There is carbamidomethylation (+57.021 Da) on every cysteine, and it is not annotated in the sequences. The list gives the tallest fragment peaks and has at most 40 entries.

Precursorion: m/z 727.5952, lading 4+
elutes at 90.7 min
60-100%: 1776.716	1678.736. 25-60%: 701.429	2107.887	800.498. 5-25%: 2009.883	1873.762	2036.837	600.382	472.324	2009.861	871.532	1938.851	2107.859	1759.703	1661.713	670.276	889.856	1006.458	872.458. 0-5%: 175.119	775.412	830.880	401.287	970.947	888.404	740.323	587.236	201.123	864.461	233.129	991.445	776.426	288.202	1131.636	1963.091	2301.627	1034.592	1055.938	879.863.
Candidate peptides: {"KGYFEDRRPS[Phospho]ANCDPYAVTQALIR": "near certain, 99%"}
Modifications: phosphorylation on S10 | Formula: C123H192N37O41PS | Theoretical neutral mass: 2906.3535 Da | Share of listed intensity explained: 78% | Bonds covered: 11 of 23 | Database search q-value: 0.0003 | Residues whose order the peaks leave open: K1-D6, R7-D14
Peak labels:
175.119: y1
201.123: VT internal
288.202: y2
401.287: y3
472.324: y4
600.382: y5
701.429: y6
740.323: b6
800.498: y7
871.532: y8
879.863: b14-H2O++
888.404: b15-H3PO4++
1034.592: y9
1131.636: y10
1678.736: b14-H3PO4
1759.703: b14-NH3
1776.716: b14
1873.762: b15
1938.851: b16-H3PO4
2009.883: b17-H3PO4
2036.837: b16
2107.859: b17

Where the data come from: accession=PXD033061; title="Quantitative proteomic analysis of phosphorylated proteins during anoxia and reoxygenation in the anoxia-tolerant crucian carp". Taxon: Carassius carassius. Sample details: material: brain; extract: phosphopeptides (TiO2 enrichment). Digested with trypsin. For these measurements the instrument was Q Exactive.